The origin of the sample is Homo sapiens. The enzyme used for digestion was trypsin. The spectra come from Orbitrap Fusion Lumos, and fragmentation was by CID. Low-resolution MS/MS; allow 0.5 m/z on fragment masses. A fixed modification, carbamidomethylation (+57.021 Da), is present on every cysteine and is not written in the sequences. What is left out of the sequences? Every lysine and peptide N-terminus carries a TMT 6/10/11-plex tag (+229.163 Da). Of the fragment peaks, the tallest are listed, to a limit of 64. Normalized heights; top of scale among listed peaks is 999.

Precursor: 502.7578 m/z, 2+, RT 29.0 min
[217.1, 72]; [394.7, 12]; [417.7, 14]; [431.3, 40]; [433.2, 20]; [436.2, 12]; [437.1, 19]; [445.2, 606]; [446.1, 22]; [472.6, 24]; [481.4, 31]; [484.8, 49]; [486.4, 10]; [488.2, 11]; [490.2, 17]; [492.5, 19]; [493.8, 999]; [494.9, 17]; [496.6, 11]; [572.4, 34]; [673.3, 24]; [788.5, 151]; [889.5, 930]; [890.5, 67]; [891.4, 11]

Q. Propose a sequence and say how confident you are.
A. QDVTDTP
Certainty: high, 95%

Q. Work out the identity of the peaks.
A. 493.8: prec-H2O 2+, 889.5: b(6), 445.2: a(2), 788.5: b(5), 217.1: y(2), 890.5: b(6) 13C, 572.4: b(3), 673.3: b(4), 433.2: y(4)

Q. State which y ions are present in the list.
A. y2 and y4.

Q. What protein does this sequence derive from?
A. Programmed cell death protein 2 (PDCD2, Q16342), residues 338 to 344.

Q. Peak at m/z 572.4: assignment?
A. m/z 572.4: b(3), the first 3 residues (QDV), charge 1+.